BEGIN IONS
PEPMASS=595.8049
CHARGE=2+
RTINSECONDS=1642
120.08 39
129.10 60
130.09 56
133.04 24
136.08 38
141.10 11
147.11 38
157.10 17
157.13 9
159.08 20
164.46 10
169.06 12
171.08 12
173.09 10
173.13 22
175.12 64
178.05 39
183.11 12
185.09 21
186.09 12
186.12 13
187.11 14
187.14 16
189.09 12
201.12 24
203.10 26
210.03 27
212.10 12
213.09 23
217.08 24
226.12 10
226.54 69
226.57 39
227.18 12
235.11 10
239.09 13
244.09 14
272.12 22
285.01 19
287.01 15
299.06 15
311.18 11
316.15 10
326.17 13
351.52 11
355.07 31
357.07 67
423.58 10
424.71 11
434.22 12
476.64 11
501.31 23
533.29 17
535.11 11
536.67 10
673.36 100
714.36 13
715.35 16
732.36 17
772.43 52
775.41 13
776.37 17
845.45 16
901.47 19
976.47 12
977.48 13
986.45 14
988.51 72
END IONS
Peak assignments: 175.12 [y1], 185.09 [b2-H2O], 203.10 [b2], 244.09 [int GDA], 272.12 [b3-H2O], 316.15 [int SEV], 501.31 [y5], 673.36 [y7], 772.43 [y8], 901.47 [y9], 988.51 [y10]
Leading candidate: TTSEVGDAIAAR 99%
Formula: C48H83N15O20
Theoretical neutral mass: 1189.5939 Da
Share of listed intensity explained: 27%
Precursor neutral mass: 1189.595 Da
Order not shown by the fragments: G6-D7, A8-A11

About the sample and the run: The sample: material: tomb wall material. Protease used: trypsin. MS instrument: Orbitrap Exploris 480.